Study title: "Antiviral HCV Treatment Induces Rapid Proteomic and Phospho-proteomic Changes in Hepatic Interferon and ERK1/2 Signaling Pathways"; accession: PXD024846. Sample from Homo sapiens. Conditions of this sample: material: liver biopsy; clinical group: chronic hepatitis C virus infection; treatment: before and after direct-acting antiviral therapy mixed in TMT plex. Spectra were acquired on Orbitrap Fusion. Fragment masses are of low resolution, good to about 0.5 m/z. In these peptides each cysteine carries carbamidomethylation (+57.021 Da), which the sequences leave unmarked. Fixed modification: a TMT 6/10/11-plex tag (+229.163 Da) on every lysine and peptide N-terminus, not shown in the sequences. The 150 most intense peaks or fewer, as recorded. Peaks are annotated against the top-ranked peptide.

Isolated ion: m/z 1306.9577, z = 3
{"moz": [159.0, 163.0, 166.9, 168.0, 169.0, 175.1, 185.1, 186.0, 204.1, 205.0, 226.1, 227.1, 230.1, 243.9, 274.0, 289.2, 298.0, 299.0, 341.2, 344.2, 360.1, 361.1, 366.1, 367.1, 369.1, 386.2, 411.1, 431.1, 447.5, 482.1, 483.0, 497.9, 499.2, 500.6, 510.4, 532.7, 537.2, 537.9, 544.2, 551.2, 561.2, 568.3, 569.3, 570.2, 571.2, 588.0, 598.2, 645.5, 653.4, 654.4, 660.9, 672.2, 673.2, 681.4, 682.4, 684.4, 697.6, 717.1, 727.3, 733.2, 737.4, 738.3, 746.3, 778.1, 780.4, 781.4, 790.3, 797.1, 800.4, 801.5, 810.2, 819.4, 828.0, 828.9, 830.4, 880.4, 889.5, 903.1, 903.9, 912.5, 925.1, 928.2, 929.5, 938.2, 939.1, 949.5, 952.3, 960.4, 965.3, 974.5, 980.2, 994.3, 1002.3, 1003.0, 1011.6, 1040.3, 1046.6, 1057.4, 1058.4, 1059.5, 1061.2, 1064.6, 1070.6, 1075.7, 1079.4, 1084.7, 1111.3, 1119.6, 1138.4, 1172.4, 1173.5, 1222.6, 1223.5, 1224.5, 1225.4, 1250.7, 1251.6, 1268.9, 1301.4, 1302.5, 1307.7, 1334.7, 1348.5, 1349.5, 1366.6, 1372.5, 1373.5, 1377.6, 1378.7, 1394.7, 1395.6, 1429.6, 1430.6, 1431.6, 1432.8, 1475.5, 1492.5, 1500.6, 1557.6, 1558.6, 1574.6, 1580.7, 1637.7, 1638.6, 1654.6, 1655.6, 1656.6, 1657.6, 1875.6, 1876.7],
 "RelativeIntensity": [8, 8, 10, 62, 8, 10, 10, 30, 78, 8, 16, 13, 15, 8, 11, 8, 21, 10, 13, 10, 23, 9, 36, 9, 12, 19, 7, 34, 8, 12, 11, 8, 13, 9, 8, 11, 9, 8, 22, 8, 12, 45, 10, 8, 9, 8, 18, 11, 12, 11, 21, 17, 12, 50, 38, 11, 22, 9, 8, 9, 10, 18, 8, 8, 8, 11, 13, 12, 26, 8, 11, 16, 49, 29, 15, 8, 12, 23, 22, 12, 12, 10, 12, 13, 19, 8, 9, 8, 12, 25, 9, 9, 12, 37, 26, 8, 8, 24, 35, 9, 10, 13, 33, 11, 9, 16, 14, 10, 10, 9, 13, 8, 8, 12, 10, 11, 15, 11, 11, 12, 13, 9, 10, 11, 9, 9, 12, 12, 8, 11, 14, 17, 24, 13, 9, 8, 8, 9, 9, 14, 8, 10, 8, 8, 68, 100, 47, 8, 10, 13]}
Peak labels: y1 at 175.1, y2 at 289.2, y3 at 360.1, y4 at 431.1, y5 at 544.2, y6 at 672.2, y7 at 800.4, y9 at 1057.4, y10 at 1172.4, y11 at 1301.4, y12 at 1372.5, y13 at 1429.6, y14 at 1500.6, y15 at 1557.6, y16 at 1654.6, y16(2+) at 828.0, b1 at 386.2, b2 at 499.2, y16-NH3 at 1637.7, b3-H2O at 568.3, b4-H2O at 681.4, b9-H2O at 1250.7, b9-NH3 at 1251.6, b11-H3PO4 at 1394.7, b11-NH3 at 1475.5, b12-H3PO4(2+) at 746.3, b18-H3PO4(2+) at 1003.0, b8-H2O or y21-H2O(2+) at 1064.6, immonium W at 159.0, y7+i at 801.5, y16-NH3+i at 1638.6
Proposed sequence: RLSLPNTAWGS[+79.9663]PSPEAAGYPGAGAEDEQQQLAANR
Certainty: toss-up, 50%
Could also be: RLSLPNTAWGSPS[+79.9663]PEAAGYPGAGAEDEQQQLAANR, toss-up, 45%
Too few site-determining ions to place the modification firmly.
Protein match: Protein MTSS 2 (MTSS2, Q765P7)